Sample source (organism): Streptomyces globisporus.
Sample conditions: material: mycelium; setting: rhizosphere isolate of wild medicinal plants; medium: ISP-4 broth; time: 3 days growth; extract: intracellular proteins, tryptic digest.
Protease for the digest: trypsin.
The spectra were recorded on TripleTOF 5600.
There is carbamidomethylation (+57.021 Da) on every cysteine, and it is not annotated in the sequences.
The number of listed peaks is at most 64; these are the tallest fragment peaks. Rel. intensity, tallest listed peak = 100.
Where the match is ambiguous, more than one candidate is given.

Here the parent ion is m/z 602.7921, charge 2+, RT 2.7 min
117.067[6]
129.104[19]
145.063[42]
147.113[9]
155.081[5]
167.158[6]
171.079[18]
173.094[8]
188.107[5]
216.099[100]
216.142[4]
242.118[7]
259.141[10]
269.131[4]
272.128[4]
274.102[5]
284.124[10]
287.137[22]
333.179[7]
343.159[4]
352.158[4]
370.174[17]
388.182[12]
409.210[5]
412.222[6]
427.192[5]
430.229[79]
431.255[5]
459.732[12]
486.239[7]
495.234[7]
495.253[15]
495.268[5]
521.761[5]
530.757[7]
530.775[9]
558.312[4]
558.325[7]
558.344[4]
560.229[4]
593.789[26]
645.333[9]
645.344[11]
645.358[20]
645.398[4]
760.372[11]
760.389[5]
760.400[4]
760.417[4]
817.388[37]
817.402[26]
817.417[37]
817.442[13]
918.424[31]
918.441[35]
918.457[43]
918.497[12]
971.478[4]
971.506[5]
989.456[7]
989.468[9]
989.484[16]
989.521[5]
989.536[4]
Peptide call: SGAATGDSKPGEK, confident, 99%
Theoretical neutral mass: 1203.5731 Da; Mass error: -2.9 ppm; Bond coverage: 10 of 12; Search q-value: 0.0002; Taxon: Streptomyces globisporus; Order taken from the database: S1-G2, G11-E12
Annotated peaks: b3 (216.099), y4 (430.229), y9 (918.457), b2 (145.063), y8 (817.402), parent-18^2 (593.789), b4 (287.137), y6 (645.358), y1-18 (129.104), b5-18 (370.174), y10 (989.484), y10^2 (495.253), y9^2 (459.732), b5 (388.182), internal-PGE (284.124), a4 (259.141), y1 (147.113), y11^2 (530.775), internal-AT (173.094), y10-18^2 (486.239), y3 (333.179), y5 (558.325), y4-18 (412.222), a2 (117.067), y7 (760.389), internal-PG (155.081), y11-18^2 (521.761), internal-TGD (274.102), y8^2 (409.210), b6-18 (427.192), b7 (560.229), y10-18 (971.478)